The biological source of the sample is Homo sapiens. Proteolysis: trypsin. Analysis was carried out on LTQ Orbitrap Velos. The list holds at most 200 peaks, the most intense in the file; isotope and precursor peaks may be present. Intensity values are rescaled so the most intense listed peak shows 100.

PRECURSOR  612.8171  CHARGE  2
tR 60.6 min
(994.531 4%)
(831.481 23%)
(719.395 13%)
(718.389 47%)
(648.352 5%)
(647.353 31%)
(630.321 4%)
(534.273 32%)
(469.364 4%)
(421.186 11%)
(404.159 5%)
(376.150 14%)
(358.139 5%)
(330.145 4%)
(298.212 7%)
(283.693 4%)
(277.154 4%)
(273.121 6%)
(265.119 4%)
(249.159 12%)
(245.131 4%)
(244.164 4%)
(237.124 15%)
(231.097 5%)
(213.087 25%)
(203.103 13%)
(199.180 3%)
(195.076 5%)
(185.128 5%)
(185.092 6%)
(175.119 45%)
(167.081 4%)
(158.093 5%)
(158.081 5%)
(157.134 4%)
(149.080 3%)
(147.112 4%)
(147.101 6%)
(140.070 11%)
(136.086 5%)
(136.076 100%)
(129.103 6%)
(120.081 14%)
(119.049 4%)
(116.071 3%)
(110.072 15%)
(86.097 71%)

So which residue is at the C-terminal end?
Arginine, R.

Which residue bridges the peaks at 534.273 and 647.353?
The difference is 113.080, which corresponds to leucine or isoleucine (L/I), residue mass 113.084.

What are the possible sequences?
  ETYLAILMDR (prob. 99%)

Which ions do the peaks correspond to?
175.12 y1, 421.19 y3, 534.27 y4, 647.35 y5, 718.39 y6, 831.48 y7, 994.53 y8, 231.10 b2, 158.09 y1-NH3, 273.12 y2-NH3, 404.16 y3-NH3, 630.32 y5-NH3, 213.09 b2-H2O, 376.15 b3-H2O, 203.10 a2, 157.13 int. LA-CO, 185.13 int. LA, 237.12 int. TY-CO, 245.13 int. LM, 249.16 int. YL-CO, 265.12 int. TY, 277.15 int. YL, 298.21 int. LAI, 86.10 imm L/I, 136.08 imm Y, 648.35 y5 isotope, 719.40 y6 isotope

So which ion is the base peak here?
Ion imm Y is the peak at m/z 136.076: the immonium ion of tyrosine.

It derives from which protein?
Succinate--CoA ligase [GDP-forming] subunit beta, mitochondrial (SUCLG2, Q96I99), residues 151 to 160.